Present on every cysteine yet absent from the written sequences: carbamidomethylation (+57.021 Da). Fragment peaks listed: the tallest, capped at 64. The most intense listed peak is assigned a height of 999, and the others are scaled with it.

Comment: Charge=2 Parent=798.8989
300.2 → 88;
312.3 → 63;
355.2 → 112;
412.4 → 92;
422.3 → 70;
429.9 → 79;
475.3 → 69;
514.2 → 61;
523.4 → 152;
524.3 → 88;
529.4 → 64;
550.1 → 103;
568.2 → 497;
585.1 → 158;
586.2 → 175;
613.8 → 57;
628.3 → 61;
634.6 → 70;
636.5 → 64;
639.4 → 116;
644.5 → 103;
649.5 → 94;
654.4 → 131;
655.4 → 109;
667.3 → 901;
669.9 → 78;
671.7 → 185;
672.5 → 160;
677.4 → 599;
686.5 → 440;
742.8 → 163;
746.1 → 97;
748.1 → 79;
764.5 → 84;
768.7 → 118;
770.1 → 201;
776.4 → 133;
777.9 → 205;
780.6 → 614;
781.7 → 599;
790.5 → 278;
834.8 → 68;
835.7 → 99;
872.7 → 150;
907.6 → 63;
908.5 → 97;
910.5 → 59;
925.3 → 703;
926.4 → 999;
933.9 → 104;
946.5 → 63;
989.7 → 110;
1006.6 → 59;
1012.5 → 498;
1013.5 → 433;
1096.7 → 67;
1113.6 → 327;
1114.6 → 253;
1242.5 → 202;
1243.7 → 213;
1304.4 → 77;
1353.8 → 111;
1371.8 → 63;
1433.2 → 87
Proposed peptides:
* LLQETSPGTFNFDK: secure, 99%
PTMs: none
Precursor mass error: +0.1 ppm
Explained intensity: 27%
Backbone bonds with an ion: 5 of 13
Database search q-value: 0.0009
Precursor neutral mass: 1595.783 Da
Assignments:
mz,ion
523.4,y4
925.3,y8
1012.5,y9 +S
1113.6,y10 +T
1242.5,y11 +E
355.2,b3 +LLQ
585.1,b5 +ET
907.6,y8-H2O
908.5,y8-NH3
1096.7,y10-NH3
568.2,b5-NH3
654.4,b6-H2O
910.5,b9-NH3
644.5,a6
1114.6,y10 M+1

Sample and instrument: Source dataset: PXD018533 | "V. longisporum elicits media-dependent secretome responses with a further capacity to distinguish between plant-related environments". This one is from Verticillium longisporum. Sample conditions: strain: Vl43; material: culture supernatant (exoproteome); medium: simulated xylem medium; time: 4 days in test medium after 4 days pre-culture. Enzymatic digestion was performed using trypsin. The mass spectrometer used was LTQ Orbitrap Velos, with CID as the fragmentation method. Fragment masses are of low resolution, good to about 0.5 m/z.